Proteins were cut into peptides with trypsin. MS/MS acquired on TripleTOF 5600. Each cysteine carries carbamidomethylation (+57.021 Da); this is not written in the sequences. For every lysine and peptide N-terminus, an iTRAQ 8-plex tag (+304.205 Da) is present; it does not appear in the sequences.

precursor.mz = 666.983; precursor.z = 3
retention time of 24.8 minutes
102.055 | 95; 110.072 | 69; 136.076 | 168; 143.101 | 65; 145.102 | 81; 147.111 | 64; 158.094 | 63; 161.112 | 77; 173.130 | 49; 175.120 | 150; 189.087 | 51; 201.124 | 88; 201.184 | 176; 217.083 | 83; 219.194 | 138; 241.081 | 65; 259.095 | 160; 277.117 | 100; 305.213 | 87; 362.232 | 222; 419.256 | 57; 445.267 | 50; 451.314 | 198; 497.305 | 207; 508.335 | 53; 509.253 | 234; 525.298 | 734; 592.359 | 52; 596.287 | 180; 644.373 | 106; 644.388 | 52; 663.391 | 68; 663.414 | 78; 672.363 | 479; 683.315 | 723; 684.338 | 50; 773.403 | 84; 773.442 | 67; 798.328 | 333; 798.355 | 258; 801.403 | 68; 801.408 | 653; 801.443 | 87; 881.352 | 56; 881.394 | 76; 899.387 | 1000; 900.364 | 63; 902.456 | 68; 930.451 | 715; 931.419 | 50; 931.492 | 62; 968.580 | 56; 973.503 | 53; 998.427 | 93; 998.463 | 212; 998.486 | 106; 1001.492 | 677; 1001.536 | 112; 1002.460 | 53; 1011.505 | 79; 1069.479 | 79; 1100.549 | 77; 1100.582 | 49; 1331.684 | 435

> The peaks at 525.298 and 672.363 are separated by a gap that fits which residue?
Measured gap 147.065 versus residue mass 147.068: a match to phenylalanine (F).

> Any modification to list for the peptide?
None.

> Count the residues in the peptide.
15 residues in total.

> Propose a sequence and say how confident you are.
GYFEEAVTDSSGNYR (very strong, 99%)

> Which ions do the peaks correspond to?
imm. E at 102.055 | imm. Y at 136.076 | y1-NH3 at 158.094 | VT-CO internal at 173.130 | y1 at 175.120 | TD-CO internal at 189.087 | VT internal at 201.124 | TD internal at 217.083 | EE-H2O internal at 241.081 | EE internal at 259.095 | FE internal at 277.117 | whole tag at 305.213 | b1 at 362.232 | a2 at 497.305 | y4 at 509.253 | b2 at 525.298 | y5 at 596.287 | a3 at 644.373 | b3 at 672.363 | y6 at 683.315 | y7 at 798.328 | b4 at 801.408 | y8 at 899.387 | a5 at 902.456 | b5 at 930.451 | y9 at 998.463 | b6 at 1001.492 | y10 at 1069.479 | b7 at 1100.549

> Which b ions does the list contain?
b1, b2, b3, b4, b5, b6 and b7.

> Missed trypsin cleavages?
There are none.

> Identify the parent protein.
Carbohydrate-binding-like fold protein (Ahy_A06g027131, A0A445CMQ2), residues 1035 to 1049; number of other genes with the same peptide: 1.